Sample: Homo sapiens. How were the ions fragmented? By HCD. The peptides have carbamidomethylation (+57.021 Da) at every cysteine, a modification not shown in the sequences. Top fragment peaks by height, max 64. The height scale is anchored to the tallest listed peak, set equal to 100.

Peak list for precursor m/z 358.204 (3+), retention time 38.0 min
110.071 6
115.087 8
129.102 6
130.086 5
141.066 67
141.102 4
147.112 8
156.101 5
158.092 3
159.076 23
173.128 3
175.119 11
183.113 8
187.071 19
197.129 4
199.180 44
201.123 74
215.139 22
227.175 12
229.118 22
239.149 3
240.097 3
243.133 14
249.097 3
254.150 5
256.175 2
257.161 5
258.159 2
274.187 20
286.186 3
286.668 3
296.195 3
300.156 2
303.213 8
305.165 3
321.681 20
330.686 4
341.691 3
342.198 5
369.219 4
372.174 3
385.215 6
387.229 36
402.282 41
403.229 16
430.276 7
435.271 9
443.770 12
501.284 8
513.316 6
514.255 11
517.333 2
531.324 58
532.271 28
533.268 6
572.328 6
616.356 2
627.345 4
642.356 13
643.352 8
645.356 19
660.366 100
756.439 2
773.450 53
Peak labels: {"147.112": "y1 +K", "303.213": "y2 +R", "402.282": "y3 +V", "531.324": "y4 +E", "660.366": "y5 +E", "330.686": "y5++", "773.450": "y6 +L", "387.229": "y6++", "443.770": "y7++ +I", "501.284": "y8++ +D", "187.071": "b2 +AD", "300.156": "b3 +I", "129.102": "y1-H2O", "130.086": "y1-NH3", "286.186": "y2-NH3", "513.316": "y4-H2O", "257.161": "y4-H2O++", "642.356": "y5-H2O", "321.681": "y5-H2O++", "159.076": "a2", "199.180": "internal IL-CO", "201.123": "internal DI-CO", "215.139": "internal LE-CO", "227.175": "internal IL", "229.118": "internal DI", "243.133": "internal LE", "256.175": "internal VR", "372.174": "internal LEE"}
ID: ADILEEVRK
Reliability: 99%
Molecular formula: C46H81N13O16
Calculated mass: 1071.5924 Da
Share of listed intensity explained: 68%
Protein match: Trans-1,2-dihydrobenzene-1,2-diol dehydrogenase (DHDH, Q9UQ10)
Precursor neutral mass: 1071.590 Da
Stretches of unproven order: none